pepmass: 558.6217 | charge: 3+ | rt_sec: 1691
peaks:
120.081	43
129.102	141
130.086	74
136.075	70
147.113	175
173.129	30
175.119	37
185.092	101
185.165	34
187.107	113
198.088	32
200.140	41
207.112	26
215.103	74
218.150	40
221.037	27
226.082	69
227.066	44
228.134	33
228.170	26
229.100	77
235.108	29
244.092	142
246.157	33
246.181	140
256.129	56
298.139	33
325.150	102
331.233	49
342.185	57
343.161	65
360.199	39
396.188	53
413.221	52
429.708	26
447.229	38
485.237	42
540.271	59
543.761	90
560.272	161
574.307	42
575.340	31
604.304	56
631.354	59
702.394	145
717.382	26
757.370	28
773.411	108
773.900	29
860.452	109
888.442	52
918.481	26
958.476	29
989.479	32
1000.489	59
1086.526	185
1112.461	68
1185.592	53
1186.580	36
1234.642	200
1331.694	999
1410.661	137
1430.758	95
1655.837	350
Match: QDVPSFRPGDTVEVK
Assignment confidence: very high
Modifications: none | Chemical formula: C73H116N20O25 | Precursor mass error: +0.7 ppm | Backbone bonds with an ion: 7 of 14 | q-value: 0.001 | Observed mass: 1672.843 Da
Matched peaks:
y1 147.113
y2 246.181
y5 575.340
y10++ 574.307
y11 1234.642
y12 1331.694
y13 1430.758
b2 244.092
b3 343.161
y1-H2O 129.102
y1-NH3 130.086
y2-H2O 228.170
b2-H2O 226.082
b2-NH3 227.066
b3-H2O 325.150
b13-H2O 1410.661
internal-PS 185.092
internal-DV-CO 187.107
internal-SF-CO 207.112
internal-DV 215.103
internal-SF 235.108
immonium F 120.081

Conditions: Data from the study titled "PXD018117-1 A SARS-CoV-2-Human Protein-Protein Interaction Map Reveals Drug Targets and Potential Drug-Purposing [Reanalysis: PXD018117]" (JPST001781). Proteolytic enzyme: trypsin. Mass spectrometer used: Q Exactive Plus.